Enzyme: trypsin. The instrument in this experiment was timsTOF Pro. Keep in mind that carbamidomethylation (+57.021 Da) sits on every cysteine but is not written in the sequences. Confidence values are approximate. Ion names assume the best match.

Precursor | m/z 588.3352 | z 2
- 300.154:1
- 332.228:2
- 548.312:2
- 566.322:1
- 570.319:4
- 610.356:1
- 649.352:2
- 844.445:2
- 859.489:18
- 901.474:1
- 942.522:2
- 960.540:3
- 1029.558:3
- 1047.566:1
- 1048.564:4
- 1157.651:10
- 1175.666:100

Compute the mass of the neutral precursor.
Neutral mass: 1174.656 Da; formula: (m/z − 1.00728) × 2.

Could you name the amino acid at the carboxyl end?
Lysine, written K.

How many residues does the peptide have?
Length: 11 residues.

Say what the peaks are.
mz,ion
300.154,b3-NH3
332.228,y3
548.312,y5
610.356,b6-H2O
649.352,y6
844.445,b8
859.489,y8
901.474,b9
942.522,y9-H2O
960.540,y9
1029.558,b10
1047.566,y10
1175.666,prec

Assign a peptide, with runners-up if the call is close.
KSTPITTDGKK
How sure: firm, 99%
Alternative assignments: none

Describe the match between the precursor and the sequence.
Error +0.1 ppm vs. calculated m/z 588.3352.

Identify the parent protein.
Dipeptidyl-peptidase-4 (SAMN05444388_101522, A0A1M5GQZ5), residues 168 to 178.

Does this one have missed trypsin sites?
2 skipped, after K1 and K10.

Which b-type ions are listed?
b8, b9 and b10.